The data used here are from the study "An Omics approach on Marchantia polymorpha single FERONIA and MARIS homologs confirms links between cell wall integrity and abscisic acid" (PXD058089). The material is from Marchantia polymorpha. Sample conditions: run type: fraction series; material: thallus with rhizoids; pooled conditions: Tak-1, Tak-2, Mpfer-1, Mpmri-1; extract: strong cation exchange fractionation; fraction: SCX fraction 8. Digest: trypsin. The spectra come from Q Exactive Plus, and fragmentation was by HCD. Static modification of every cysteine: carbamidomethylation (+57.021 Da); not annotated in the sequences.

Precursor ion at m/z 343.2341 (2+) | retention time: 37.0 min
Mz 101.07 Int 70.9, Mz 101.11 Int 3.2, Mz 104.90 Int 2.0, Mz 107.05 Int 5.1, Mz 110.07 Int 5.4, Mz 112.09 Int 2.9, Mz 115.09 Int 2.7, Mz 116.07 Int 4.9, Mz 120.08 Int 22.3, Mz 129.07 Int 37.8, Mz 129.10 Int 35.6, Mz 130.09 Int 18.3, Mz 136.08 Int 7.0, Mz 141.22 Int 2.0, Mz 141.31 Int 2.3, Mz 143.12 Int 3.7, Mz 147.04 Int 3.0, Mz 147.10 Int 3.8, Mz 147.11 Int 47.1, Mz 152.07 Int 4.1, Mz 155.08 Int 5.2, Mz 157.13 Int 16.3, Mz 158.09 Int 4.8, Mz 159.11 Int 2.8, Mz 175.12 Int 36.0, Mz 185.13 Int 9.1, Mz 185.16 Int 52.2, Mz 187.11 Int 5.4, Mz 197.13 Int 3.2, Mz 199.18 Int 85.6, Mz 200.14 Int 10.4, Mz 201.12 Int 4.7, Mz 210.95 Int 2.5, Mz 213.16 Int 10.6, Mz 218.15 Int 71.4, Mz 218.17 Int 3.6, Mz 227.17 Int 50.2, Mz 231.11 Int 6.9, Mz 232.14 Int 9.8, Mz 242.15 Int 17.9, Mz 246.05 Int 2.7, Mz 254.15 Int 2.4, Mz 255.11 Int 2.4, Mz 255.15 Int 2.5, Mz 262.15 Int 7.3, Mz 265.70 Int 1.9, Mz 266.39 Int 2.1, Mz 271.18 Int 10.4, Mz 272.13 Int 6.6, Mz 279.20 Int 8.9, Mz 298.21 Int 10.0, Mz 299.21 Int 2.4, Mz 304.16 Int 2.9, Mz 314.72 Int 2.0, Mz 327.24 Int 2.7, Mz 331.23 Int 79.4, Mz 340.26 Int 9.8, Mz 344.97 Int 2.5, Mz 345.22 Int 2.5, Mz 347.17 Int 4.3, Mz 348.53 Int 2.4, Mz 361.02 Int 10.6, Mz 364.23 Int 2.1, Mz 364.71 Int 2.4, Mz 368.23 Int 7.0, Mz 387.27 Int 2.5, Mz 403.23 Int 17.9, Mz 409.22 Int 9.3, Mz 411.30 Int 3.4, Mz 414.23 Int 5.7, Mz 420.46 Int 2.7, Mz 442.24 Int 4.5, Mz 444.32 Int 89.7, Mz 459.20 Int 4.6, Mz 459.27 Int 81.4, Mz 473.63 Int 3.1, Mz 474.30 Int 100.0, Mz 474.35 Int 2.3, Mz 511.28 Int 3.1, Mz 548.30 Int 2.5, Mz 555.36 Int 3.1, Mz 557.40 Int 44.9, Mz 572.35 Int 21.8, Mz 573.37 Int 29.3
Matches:
1) GAIILAK - 0.45
2) GALIIAK - 0.25
3) GALILAK - 0.25
I/L variants: identical fragment masses.
Neutral mass: 684.454 Da
Fragment ions, taking the likeliest candidate: 101.07 [a2], 101.11 [immonium K], 129.07 [b2], 129.10 [y1-H2O], 130.09 [y1-NH3], 147.11 [y1], 200.14 [y2-H2O], 201.12 [y2-NH3], 218.15 [y2], 242.15 [b3], 279.20 [y5^2], 298.21 [internal-AII], 314.72 [y6^2], 331.23 [y3], 340.26 [internal-IIL], 411.30 [internal-AIIL], 444.32 [y4], 557.40 [y5]